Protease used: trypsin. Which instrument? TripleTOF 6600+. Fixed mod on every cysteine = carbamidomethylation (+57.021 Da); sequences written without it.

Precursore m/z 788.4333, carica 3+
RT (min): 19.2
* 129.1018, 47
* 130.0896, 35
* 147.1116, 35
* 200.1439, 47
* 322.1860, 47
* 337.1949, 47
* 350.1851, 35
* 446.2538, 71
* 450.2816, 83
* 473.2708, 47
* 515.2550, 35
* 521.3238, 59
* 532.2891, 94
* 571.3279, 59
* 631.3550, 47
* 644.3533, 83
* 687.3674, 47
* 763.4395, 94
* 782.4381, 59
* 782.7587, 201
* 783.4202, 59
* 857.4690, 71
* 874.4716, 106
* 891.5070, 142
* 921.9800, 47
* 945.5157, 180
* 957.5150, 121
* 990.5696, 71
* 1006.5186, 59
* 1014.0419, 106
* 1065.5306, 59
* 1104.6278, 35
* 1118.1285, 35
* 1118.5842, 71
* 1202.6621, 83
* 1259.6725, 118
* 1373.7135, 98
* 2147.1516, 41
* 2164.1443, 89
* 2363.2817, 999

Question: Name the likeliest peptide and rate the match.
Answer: KAHLAEIQVNGGSIADKVQWAK
Match confidence: 99%

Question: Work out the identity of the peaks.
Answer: 129.1018 is y1-H2O; 147.1116 is y1; 322.1860 is AHL internal; 337.1949 is b3; 446.2538 is b8++; 450.2816 is b4; 515.2550 is y4-NH3; 521.3238 is b5; 532.2891 is y4; 631.3550 is y5; 644.3533 is b13-H2O++; 687.3674 is y13++; 763.4395 is b7; 782.4381 is parent-H2O+++; 782.7587 is parent-NH3+++; 857.4690 is y16++; 874.4716 is y7; 891.5070 is b8; 921.9800 is y17++; 945.5157 is y8; 957.5150 is y18++; 990.5696 is b9; 1014.0419 is y19++; 1104.6278 is b10; 1202.6621 is y11; 1259.6725 is y12; 1373.7135 is y13; 2147.1516 is y20-NH3; 2164.1443 is y20; 2363.2817 is parent

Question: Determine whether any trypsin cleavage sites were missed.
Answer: Missed after K1 and K17; count 2.